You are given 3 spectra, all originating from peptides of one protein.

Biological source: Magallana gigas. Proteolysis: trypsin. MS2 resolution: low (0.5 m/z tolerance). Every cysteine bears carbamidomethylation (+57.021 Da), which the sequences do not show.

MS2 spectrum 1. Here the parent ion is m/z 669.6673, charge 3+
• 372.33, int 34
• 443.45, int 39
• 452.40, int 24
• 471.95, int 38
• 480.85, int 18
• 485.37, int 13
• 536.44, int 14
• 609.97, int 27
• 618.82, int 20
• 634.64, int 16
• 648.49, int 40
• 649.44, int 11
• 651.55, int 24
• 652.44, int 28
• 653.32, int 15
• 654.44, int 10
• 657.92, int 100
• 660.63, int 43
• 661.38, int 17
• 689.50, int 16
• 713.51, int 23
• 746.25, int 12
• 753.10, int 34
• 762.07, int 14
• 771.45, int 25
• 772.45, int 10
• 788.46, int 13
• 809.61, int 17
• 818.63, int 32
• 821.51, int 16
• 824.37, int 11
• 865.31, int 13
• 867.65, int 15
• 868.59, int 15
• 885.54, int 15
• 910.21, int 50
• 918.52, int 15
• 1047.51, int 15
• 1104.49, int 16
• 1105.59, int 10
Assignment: VAGDEWLFEGPGTYIPQK
Certainty: 99%
Assignments: 372.33 (y3), 485.37 (y4), 648.49 (y5), 452.40 (y8^2), 480.85 (y9^2), 618.82 (y11^2), 771.45 (b7), 918.52 (b8), 1047.51 (b9), 1104.49 (b10), 762.07 (b14^2), 818.63 (b15^2), 788.46 (y7-18), 885.54 (y8-18), 536.44 (y10-18^2), 609.97 (y11-18^2), 910.21 (y16-18^2), 753.10 (b14-18^2), 809.61 (b15-18^2), 649.44 (y5 isotope), 772.45 (b7 isotope), 1105.59 (b10 isotope)

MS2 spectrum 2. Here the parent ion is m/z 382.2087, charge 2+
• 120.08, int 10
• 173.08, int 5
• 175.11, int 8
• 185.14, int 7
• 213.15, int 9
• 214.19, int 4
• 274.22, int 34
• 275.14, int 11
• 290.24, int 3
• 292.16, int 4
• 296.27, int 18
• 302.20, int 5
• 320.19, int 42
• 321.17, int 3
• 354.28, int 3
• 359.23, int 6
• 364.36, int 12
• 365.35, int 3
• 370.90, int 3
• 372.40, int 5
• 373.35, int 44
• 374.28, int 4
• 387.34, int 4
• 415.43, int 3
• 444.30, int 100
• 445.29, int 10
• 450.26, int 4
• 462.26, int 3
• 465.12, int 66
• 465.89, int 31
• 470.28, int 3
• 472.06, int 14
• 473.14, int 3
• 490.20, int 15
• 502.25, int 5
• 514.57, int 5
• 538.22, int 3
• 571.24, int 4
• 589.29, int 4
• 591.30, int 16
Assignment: DGFGIVR
Certainty: 99%
Assignments: 175.11 (y1), 274.22 (y2), 387.34 (y3), 444.30 (y4), 591.30 (y5), 296.27 (y5^2), 173.08 (b2), 320.19 (b3), 490.20 (b5), 589.29 (b6), 302.20 (b3-18), 359.23 (b4-18), 571.24 (b6-18), 292.16 (a3), 462.26 (a5), 373.35 (precursor-18^2), 120.08 (immonium F), 445.29 (y4 isotope)

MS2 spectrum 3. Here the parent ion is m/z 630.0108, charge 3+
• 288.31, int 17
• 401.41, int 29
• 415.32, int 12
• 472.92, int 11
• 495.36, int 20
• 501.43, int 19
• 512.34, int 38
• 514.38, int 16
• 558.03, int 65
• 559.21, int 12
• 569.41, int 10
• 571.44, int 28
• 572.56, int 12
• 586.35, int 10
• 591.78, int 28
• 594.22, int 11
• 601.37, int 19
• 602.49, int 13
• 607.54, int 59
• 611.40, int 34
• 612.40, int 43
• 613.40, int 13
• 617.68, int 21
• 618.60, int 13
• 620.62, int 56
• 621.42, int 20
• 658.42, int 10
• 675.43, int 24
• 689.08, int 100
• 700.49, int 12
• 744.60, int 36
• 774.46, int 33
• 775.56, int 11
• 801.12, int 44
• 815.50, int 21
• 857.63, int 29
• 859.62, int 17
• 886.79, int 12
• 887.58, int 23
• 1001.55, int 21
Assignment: GIQNVYVLGEDEGLILR
Certainty: 99%
Assignments: 288.31 (y2), 401.41 (y3), 514.38 (y4), 571.44 (y5), 700.49 (y6), 815.50 (y7), 1001.55 (y9), 501.43 (y9^2), 558.03 (y10^2), 607.54 (y11^2), 689.08 (y12^2), 859.62 (y15^2), 512.34 (b5), 675.43 (b6), 774.46 (b7), 887.58 (b8), 744.60 (b14^2), 801.12 (b15^2), 857.63 (b16^2), 495.36 (b5-17), 658.42 (b6-17), 472.92 (y8^2 or b9^2), 572.56 (y5 isotope), 775.56 (b7 isotope)

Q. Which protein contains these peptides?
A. Major vault protein (CGI_10024475, K1QQR1).

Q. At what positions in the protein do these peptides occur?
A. VAGDEWLFEGPGTYIPQK (140-157), DGFGIVR (239-245), GIQNVYVLGEDEGLILR (321-337).

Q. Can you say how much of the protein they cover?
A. The peptides include 42 of the 857 residues of the protein (5%).